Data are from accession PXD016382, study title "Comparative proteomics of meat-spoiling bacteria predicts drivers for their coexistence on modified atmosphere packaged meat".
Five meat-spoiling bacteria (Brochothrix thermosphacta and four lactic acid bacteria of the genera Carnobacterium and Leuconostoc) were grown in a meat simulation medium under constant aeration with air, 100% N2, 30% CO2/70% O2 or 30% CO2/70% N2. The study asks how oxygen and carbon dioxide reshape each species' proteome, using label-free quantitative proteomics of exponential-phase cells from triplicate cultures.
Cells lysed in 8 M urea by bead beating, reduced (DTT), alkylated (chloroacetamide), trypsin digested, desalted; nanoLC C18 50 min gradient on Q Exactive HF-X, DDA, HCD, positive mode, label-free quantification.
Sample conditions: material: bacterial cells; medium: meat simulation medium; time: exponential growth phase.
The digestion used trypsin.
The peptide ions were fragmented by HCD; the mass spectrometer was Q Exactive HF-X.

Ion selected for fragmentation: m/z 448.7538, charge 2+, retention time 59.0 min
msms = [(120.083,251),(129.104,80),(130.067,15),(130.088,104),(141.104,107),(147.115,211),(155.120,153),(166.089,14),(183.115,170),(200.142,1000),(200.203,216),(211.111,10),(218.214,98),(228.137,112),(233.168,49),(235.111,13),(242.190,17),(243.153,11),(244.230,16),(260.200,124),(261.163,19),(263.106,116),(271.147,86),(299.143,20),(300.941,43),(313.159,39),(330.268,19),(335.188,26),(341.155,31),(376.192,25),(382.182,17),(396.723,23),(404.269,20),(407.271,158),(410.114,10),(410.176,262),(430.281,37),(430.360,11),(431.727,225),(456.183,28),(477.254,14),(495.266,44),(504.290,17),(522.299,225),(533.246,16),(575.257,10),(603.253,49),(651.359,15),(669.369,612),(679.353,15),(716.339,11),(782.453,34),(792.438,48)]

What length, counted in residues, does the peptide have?
Peptide length = 7 residues.

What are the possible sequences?
NIFDFIK
Conf.: 0.99

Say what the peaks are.
a2 (200.14); y5 (669.37); int FDF (410.18); immonium F (120.08); y4 (522.30); y1 (147.12); y3 (407.27); y2 (260.20); int FD (263.11); b2 (228.14); y1-NH3 (130.09); y1-H2O (129.10); int IF-CO (233.17); y6 (782.45); y5^2 (335.19); int IFD (376.19); int IF (261.16); y2-H2O (242.19); y4-H2O (504.29); y5-H2O (651.36); int FD-CO (235.11); b2-NH3 (211.11)

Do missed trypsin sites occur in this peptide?
No, none.

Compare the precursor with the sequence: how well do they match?
Referenced to the computed m/z of 448.7475, the error is +14.1 ppm.